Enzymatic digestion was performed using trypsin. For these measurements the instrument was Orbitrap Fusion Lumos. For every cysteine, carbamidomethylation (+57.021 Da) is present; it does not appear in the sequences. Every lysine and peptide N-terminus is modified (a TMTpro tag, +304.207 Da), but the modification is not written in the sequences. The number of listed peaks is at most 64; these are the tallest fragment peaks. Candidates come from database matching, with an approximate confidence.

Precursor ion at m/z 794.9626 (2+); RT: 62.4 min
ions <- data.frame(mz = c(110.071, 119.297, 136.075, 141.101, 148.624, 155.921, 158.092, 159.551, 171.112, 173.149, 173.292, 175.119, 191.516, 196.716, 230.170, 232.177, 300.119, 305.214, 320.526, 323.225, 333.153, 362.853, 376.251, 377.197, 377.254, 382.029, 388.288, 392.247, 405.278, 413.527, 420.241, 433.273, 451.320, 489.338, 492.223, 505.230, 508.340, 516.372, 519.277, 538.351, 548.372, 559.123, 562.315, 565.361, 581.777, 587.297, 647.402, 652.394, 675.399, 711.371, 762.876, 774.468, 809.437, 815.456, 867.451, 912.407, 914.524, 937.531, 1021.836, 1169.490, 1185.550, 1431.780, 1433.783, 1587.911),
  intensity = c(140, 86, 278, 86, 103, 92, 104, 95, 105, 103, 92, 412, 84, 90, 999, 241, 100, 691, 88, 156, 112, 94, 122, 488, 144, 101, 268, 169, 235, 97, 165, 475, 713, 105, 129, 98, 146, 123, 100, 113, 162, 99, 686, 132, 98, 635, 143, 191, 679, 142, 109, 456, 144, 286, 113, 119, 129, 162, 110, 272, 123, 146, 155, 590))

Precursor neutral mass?
1587.911 Da. Working: subtract the proton mass 1.00728 from the m/z, then multiply by 2.

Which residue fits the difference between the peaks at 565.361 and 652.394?
gap=87.033; residue=serine (S); residue mass=87.032

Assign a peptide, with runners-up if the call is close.
QELVYSNK - 99%

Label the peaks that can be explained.
  136.075 imm(Y)
  305.214 tag ion
  405.278 a1
  433.273 b1
  451.320 y1
  562.315 b2
  565.361 y2
  647.402 a3
  652.394 y3
  675.399 b3
  774.468 b4
  815.456 y4
  914.524 y5
  937.531 b5

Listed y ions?
y1, y2, y3, y4 and y5.